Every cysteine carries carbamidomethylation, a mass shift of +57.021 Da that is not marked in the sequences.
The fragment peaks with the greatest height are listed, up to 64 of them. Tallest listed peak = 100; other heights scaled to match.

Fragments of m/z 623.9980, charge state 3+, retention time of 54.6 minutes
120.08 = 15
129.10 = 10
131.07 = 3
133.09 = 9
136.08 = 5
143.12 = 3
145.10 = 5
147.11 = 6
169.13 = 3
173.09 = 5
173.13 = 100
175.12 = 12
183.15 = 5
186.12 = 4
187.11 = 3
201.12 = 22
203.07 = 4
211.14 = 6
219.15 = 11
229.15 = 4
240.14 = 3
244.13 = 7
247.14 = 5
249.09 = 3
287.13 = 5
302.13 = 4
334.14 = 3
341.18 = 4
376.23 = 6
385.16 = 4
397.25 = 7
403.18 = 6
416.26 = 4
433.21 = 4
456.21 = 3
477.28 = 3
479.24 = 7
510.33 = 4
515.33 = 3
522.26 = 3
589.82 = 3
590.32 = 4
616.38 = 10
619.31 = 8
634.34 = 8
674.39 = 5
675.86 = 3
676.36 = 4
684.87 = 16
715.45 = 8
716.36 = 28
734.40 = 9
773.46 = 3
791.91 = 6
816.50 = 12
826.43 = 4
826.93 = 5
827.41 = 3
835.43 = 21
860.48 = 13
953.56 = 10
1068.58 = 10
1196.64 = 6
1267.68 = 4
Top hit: SLSDVTAQDHTVTVLQR [near certain, 99%]
Chemical formula: C78H132N24O29 | Error: +6.9 ppm | Share of listed intensity explained: 59% | Backbone bonds with an ion: 14 of 16 | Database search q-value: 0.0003 | Precursor neutral mass: 1868.972 Da | Order not shown by the fragments: S1-L2, L15-Q16
What each peak is:
145.10 internal-TA-CO
173.09 internal-TA
173.13 a2
175.12 y1
201.12 b2
203.07 internal-SD
302.13 internal-SDV
403.18 b4
416.26 y3
477.28 y8(2+)
515.33 y4
589.82 y10-H2O(2+)
590.32 y10-H2O(2+) isotope
616.38 y5
634.34 y11(2+)
675.86 y12-H2O(2+)
676.36 y12-H2O(2+) isotope
684.87 y12(2+)
715.45 y6
734.40 y13(2+)
791.91 y14(2+)
816.50 y7
826.43 y15-H2O(2+)
826.93 y15-H2O(2+) isotope
835.43 y15(2+)
953.56 y8
1068.58 y9
1196.64 y10
1267.68 y11

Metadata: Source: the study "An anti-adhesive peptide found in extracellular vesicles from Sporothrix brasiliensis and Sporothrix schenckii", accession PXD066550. Sample source (organism): Sporothrix sp. Digestion of the proteins employed trypsin. Run on Orbitrap Exploris 480, fragmented with HCD.